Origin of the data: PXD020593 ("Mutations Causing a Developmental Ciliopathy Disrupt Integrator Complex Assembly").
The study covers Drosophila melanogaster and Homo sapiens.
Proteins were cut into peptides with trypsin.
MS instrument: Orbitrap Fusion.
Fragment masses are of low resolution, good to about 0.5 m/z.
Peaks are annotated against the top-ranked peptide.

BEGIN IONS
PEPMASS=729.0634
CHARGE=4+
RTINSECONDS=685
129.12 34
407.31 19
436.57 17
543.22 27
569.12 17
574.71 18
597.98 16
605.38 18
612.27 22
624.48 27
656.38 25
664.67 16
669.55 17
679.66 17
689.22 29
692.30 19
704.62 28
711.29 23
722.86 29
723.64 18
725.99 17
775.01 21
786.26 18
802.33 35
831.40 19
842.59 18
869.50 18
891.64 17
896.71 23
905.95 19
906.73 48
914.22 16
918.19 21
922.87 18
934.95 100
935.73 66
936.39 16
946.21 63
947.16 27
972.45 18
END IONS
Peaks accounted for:
| m/z | ion |
|---|---|
| 574.71 | y9^2+ |
| 775.01 | b8 |
| 802.33 | y6 |
| 906.73 | y17^2+ |
| 934.95 | y18^2+ |
| 946.21 | b11 |
| 947.16 | b11 M+1 |
Hits: {"YHDMGGGGGGGVGGGGGSNAYSMQPHHQQR": 0.90}
Modifications: none | Formula: C118H173N43O41S2 | Theoretical neutral mass: 2912.2216 Da | Precursor error: +1.0 ppm | Bond coverage: 6 of 29 | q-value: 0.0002 | Observed mass: 2912.224 Da | Order not shown by the fragments: Y1-G8, G14-Y21, S22-Q24, P25-R30